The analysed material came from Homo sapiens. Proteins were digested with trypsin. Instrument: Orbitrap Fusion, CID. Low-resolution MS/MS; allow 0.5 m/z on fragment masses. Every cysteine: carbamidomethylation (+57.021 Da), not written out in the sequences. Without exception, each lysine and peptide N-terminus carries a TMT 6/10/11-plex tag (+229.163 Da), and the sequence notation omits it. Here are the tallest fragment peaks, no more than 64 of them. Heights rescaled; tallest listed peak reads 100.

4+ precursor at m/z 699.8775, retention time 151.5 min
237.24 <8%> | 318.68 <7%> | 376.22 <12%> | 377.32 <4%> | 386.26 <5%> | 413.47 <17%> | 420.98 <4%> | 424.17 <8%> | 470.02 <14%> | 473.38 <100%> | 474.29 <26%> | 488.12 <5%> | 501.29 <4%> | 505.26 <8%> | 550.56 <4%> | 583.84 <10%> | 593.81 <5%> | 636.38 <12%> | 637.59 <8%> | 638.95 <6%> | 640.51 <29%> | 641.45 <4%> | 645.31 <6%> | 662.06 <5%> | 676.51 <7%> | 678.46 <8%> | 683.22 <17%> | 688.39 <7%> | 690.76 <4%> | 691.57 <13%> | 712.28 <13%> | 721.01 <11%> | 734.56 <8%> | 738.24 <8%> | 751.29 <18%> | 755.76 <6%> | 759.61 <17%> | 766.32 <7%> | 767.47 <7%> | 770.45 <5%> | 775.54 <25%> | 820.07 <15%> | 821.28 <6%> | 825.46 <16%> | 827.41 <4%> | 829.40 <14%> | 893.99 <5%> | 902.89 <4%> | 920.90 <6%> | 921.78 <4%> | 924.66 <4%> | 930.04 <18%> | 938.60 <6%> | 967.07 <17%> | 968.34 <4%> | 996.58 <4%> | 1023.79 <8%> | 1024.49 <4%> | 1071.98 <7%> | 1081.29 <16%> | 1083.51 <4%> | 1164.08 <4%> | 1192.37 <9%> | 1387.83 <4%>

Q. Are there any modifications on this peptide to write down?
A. No, none.

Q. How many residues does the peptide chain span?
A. Number of residues: 20.

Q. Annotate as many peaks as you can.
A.
m/z 376.22: y1
m/z 473.38: y2
m/z 237.24: y2²⁺
m/z 636.38: y3
m/z 318.68: y3²⁺
m/z 751.29: y4
m/z 759.61: y10²⁺
m/z 930.04: y13²⁺
m/z 386.26: b2
m/z 501.29: b3
m/z 712.28: b5
m/z 825.46: b6
m/z 413.47: b6²⁺
m/z 938.60: b7
m/z 470.02: b7²⁺
m/z 583.84: b9²⁺
m/z 640.51: b10²⁺
m/z 829.40: b13²⁺
m/z 967.07: b15²⁺
m/z 1023.79: b16²⁺
m/z 1081.29: b17²⁺
m/z 820.07: b13-H2O²⁺
m/z 1071.98: b17-H2O²⁺
m/z 377.32: y1 M+1
m/z 474.29: y2 M+1

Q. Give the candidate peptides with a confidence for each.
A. GVDPNLINNLETFFELDYPK
Estimated confidence: firm, 99%